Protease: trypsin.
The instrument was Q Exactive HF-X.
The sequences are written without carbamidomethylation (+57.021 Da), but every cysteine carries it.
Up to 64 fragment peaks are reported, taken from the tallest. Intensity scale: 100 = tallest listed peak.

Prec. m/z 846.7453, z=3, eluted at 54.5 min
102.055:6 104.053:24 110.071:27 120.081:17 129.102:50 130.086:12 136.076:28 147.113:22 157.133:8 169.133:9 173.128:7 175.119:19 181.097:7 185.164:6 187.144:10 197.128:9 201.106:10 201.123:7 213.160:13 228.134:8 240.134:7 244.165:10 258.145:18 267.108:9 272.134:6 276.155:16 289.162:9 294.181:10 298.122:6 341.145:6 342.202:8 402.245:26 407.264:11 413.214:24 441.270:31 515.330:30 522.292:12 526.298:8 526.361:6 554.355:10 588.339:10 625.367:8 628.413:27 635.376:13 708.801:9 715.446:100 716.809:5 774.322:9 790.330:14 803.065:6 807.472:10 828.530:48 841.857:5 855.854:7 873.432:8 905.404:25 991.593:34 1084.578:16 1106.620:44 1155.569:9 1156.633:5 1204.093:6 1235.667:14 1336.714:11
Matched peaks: y1 +R at 175.119 | y2 +N at 289.162 | y3 +L at 402.245 | y4 +I at 515.330 | y5 +L at 628.413 | y6 +S at 715.446 | y7 +L at 828.530 | y8 +Y at 991.593 | y9 +D at 1106.620 | y10 +E at 1235.667 | b12++ at 716.809 | b13++ +D at 774.322 | b14++ +Y at 855.854 | y2-NH3 at 272.134 | LS-CO internal at 173.128 | LS internal at 201.123 | LN internal at 228.134 | immonium E at 102.055 | immonium M at 104.053 | immonium Y at 136.076
Putative IDs:
* TKPESERM(ox)PCAEDYLSLILNR (confidence 0.80)
* TKP(ox)ESERMPCAEDYLSLILNR (confidence 0.10)
* TKPESERMP(ox)CAEDYLSLILNR (confidence 0.10)
These differ only in where the modification sits.
Precursor neutral mass: 2537.214 Da